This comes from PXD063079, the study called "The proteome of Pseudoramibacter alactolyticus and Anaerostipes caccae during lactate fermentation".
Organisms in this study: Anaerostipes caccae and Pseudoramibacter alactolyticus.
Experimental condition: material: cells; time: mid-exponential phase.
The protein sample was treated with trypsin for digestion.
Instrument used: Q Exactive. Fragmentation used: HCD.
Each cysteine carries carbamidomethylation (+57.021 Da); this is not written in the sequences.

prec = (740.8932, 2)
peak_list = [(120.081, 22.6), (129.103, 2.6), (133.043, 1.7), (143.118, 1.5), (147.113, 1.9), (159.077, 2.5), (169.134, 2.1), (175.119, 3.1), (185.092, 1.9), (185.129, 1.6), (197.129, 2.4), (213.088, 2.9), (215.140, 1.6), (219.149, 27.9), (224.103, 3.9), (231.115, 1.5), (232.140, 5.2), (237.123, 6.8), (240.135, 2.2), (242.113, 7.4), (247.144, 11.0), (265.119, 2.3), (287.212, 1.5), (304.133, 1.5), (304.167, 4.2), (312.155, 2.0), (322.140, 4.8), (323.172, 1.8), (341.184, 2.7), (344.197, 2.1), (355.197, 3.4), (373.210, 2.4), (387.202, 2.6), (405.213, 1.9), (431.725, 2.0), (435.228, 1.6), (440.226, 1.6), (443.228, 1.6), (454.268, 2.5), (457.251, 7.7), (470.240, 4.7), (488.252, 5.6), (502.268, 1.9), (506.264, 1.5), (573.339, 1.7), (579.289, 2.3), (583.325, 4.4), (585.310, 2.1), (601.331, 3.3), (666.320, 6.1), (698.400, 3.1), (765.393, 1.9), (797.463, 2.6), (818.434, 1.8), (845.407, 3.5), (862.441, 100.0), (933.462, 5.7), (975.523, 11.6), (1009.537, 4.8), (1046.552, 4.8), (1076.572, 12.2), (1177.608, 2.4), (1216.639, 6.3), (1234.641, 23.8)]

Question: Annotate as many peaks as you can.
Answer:
m/z 175.119: y(1) +R
m/z 232.140: y(2) +G
m/z 579.289: y(5) +AFE
m/z 666.320: y(6) +S
m/z 765.393: y(7) +V
m/z 862.441: y(8) +P
m/z 431.725: y(8)^2
m/z 975.523: y(9) +I
m/z 1076.572: y(10) +T
m/z 1234.641: y(12) +GT
m/z 247.144: b(2) +FV
m/z 304.167: b(3) +G
m/z 405.213: b(4) +T
m/z 506.264: b(5) +T
m/z 845.407: y(8)-NH3
m/z 1216.639: y(12)-H2O
m/z 387.202: b(4)-H2O
m/z 488.252: b(5)-H2O
m/z 601.331: b(6)-H2O
m/z 219.149: a(2)
m/z 159.077: GT internal
m/z 169.134: PV-CO internal
m/z 197.129: PV internal
m/z 215.140: TI internal
m/z 355.197: PVSA internal
m/z 373.210: GTTI internal
m/z 502.268: PVSAF internal
m/z 120.081: F immonium

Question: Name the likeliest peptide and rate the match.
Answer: FVGTTIPVSAFEGR
P(correct): 99%

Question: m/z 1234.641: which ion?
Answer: Peak at m/z 1234.641, assigned y(12): the last 12 residues (GTTIPVSAFEGR), charge 1+.

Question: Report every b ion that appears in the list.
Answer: b2, b3, b4 and b5.

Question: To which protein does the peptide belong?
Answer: Pyruvate:ferredoxin oxidoreductase (nifJ, E6MEU9, Pseudoramibacter alactolyticus), residues 654 to 667.